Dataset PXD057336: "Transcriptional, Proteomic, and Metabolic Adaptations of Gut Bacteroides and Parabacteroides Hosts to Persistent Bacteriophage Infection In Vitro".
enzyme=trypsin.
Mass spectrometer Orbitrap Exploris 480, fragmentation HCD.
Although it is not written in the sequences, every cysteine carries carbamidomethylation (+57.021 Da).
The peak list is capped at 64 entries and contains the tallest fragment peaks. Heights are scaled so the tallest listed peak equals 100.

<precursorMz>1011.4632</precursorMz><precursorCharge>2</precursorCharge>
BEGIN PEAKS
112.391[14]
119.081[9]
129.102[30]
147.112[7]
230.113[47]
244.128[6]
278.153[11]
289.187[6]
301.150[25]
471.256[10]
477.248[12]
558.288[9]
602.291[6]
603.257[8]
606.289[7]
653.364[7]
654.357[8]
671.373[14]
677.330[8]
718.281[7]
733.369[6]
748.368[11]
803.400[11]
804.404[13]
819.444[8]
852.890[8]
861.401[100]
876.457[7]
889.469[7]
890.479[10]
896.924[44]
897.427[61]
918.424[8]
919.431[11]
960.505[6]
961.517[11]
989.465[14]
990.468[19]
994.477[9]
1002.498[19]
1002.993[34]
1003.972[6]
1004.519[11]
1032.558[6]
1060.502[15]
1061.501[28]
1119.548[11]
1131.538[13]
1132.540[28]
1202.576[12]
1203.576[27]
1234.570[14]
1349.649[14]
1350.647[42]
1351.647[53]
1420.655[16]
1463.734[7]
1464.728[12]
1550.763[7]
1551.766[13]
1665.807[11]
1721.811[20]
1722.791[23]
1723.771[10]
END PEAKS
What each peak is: 147.112 y1 +K, 278.153 y2 +M, 477.248 y4 +AQ, 606.289 y5 +E, 677.330 y6 +A, 748.368 y7 +A, 876.457 y8 +K, 1004.519 y9 +Q, 1119.548 y10 +D, 1234.570 y11 +D, 1420.655 y12 +W, 1721.811 y15 +PGF, 861.401 y15 2+, 896.924 y16 2+ +A, 230.113 b2 +TQ, 301.150 b3 +A, 602.291 b6 +PGF, 129.102 y1-H2O, 852.890 y15-NH3 2+, 603.257 PGFWD internal, 718.281 PGFWDD internal, 897.427 y16 2+ iso1
Possible peptides:
- TQAPGFWDDQKAAEAQMK 0.90
Modifications: none; Chemical formula: C88H132N24O29S; Error: -9.6 ppm; Explained intensity: 44%; Bonds covered: 13 of 17; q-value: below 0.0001; Measured neutral mass: 2020.912 Da; Order not shown by the fragments: T1-Q2, P4-F6, A15-Q16
Further peaks fit a co-eluting peptide: IDKNSIFAAAADANSNQAAK, 2+, precursor 1010.51. Ions: 289.187 y3, 471.256 b4, 558.288 b5, 671.373 b6, 803.400 y8, 918.424 y9, 989.465 y10, 1060.502 y11, 1131.538 y12, 1202.576 y13, 1349.649 y14